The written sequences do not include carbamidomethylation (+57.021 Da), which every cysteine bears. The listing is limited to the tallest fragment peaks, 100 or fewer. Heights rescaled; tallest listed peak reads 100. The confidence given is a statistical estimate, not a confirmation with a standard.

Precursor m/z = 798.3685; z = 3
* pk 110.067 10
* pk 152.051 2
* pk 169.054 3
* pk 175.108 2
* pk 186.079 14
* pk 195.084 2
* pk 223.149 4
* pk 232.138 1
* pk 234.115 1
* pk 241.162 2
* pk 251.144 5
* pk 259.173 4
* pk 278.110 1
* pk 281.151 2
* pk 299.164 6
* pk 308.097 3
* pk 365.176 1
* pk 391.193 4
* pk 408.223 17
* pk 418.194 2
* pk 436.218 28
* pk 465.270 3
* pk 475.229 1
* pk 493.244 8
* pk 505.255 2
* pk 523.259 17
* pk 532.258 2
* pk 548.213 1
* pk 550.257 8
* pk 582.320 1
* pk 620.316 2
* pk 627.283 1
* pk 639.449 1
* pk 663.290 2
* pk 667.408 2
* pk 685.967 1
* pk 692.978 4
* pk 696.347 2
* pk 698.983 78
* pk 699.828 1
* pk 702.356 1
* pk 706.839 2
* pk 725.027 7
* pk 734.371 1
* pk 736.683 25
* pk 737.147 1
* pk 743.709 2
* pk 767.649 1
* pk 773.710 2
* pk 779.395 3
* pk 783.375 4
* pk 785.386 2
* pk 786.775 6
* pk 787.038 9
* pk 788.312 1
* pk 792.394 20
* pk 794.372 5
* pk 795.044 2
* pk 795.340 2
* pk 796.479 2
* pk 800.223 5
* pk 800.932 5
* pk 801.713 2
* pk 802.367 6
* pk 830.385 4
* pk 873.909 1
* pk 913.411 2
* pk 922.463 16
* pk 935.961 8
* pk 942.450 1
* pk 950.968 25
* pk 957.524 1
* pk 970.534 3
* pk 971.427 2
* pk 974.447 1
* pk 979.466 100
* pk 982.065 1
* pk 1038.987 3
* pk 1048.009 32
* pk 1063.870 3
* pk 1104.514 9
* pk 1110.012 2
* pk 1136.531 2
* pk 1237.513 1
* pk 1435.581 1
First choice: GQLHGGPSSCSATGTNRSDQYGR
ID confidence: near certain
Not ruled out: none close
Modified residues: only the fixed ones
Elemental formula: C94H149N35O37S
Monoisotopic mass: 2392.0574 Da
Share of listed intensity explained: 31%
Backbone bonds with an ion: 13 of 22
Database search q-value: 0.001
Neutral mass: 2392.084 Da
Cleavage: one end was not made by the enzyme
Residues the ladder does not order: G1-Q2, S9-C10, A12-T15, N16-D19, Q20-Y21
Ions assigned: y2 232.14, y4 523.26, y12++ 663.29, y13++ 706.84, y15++ 830.39, y16++ 873.91, y20+++ 698.98, y21++ 1104.51, b3 299.16, b4 436.22, b5 493.24, b6 550.26, b8 734.37, b15++ 699.83, b22++ 1110.01, y4-H2O 505.26, y10-NH3 1136.53, y11-NH3 1237.51, y17-H2O++ 913.41, y20-H2O++ 1038.99, b3-H2O 281.15, b5-H2O 475.23, b6-H2O 532.26

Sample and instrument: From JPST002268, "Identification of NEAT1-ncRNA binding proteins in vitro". The biological source of the sample is Homo sapiens. The study asks which proteins bind different fragments of the NEAT1 long non-coding RNA. Lysates of 293T cells were mixed with in vitro fragments of NEAT1 RNA, the RNA and its bound proteins were pulled down, and the proteins bound to each fragment were identified by mass spectrometry. Sample conditions: strain: HEK293T; material: cell lysate; method: QSTAR LC-MS/MS. Digest: trypsin.